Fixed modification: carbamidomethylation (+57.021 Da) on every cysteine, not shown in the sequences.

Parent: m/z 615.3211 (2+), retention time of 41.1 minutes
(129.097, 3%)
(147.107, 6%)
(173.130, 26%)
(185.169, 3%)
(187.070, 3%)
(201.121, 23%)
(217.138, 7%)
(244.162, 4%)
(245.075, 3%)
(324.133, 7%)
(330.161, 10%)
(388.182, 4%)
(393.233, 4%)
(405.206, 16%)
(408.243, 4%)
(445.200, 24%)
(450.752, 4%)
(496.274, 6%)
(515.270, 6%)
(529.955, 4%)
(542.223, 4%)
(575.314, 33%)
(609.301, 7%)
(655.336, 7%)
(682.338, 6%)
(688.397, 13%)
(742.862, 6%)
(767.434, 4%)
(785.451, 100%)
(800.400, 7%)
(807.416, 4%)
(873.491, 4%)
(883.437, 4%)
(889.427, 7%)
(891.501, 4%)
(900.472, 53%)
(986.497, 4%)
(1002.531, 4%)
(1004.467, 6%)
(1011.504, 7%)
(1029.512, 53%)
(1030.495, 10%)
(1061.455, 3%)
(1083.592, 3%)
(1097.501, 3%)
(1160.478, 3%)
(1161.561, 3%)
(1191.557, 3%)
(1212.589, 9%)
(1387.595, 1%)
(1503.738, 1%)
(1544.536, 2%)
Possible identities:
1. SLEDPLGINSGK (99%)
PTMs: none; Elemental formula: C52H88N14O20; Error: -1.9 ppm; Stretches of unproven order: S1-L2, G7-I8, N9-K12
Labelled peaks:
(129.097, 3%) = unassigned
(147.107, 6%) = unassigned
(173.130, 26%) = a2
(185.169, 3%) = unassigned
(187.070, 3%) = unassigned
(201.121, 23%) = b2
(217.138, 7%) = unassigned
(244.162, 4%) = unassigned
(245.075, 3%) = int. ED
(324.133, 7%) = unassigned
(330.161, 10%) = b3
(388.182, 4%) = y4-NH3
(393.233, 4%) = y8²⁺
(405.206, 16%) = y4
(408.243, 4%) = unassigned
(445.200, 24%) = b4
(450.752, 4%) = y9²⁺
(496.274, 6%) = unassigned
(515.270, 6%) = y10²⁺
(529.955, 4%) = unassigned
(542.223, 4%) = unassigned
(575.314, 33%) = y6
(609.301, 7%) = unassigned
(655.336, 7%) = b6
(682.338, 6%) = unassigned
(688.397, 13%) = y7
(742.862, 6%) = unassigned
(767.434, 4%) = y8-H2O
(785.451, 100%) = y8
(800.400, 7%) = unassigned
(807.416, 4%) = b8-H2O
(873.491, 4%) = unassigned
(883.437, 4%) = y9-NH3
(889.427, 7%) = unassigned
(891.501, 4%) = unassigned
(900.472, 53%) = y9
(986.497, 4%) = unassigned
(1002.531, 4%) = unassigned
(1004.467, 6%) = unassigned
(1011.504, 7%) = y10-H2O
(1029.512, 53%) = y10
(1030.495, 10%) = unassigned
(1061.455, 3%) = unassigned
(1083.592, 3%) = unassigned
(1097.501, 3%) = unassigned
(1160.478, 3%) = unassigned
(1161.561, 3%) = unassigned
(1191.557, 3%) = unassigned
(1212.589, 9%) = unassigned
(1387.595, 1%) = unassigned
(1503.738, 1%) = unassigned
(1544.536, 2%) = unassigned

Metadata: The digest was prepared with trypsin.